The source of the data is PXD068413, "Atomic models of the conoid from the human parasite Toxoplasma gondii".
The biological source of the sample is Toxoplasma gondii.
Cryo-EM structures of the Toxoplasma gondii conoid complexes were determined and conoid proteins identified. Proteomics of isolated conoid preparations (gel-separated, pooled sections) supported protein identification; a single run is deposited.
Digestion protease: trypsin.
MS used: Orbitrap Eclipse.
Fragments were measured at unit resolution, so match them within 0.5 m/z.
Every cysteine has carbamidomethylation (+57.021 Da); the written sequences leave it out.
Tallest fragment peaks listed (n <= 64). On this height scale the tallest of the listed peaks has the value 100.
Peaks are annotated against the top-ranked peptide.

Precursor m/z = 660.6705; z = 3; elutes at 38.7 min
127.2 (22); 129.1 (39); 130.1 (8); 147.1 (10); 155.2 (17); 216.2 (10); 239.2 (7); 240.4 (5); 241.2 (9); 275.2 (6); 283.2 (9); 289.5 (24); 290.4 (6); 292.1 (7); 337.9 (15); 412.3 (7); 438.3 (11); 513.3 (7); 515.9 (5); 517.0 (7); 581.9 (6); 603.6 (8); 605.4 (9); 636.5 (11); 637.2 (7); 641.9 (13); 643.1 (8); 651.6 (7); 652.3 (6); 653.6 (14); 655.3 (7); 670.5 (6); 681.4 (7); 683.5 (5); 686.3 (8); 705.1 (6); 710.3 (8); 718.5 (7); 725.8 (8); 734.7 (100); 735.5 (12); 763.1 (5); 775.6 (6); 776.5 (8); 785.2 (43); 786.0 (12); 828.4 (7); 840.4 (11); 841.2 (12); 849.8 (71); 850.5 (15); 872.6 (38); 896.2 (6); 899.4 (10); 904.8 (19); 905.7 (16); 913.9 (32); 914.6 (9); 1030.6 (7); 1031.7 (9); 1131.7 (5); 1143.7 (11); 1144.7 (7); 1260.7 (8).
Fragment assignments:
- y13^2+, 734.7
- y15^2+, 849.8
- y14^2+, 785.2
- y1-H2O, 129.1
- y16^2+, 913.9
- a2, 127.2
- b2, 155.2
- y10, 1143.7
- y3, 438.3
- y8, 899.4
- y1, 147.1
- b3, 283.2
- b4, 412.3
- y7, 828.4
- b5, 513.3
- y10 M+1, 1144.7
- y2, 275.2
Plausible peptides: {"GPQETPARPFAFAGDYKK": "very strong, 99%"}
PTMs: none; Calculated mass: 1978.9901 Da; Precursor mass error: -0.2 ppm; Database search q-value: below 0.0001; Source protein: Transmembrane protein (TGME49_313080, A0A125YIQ9); Residues: 435-452; Taxon: Toxoplasma gondii; Order not fixed by the main ion series: G1-P2, P6-R8, P9-F10, F12-D15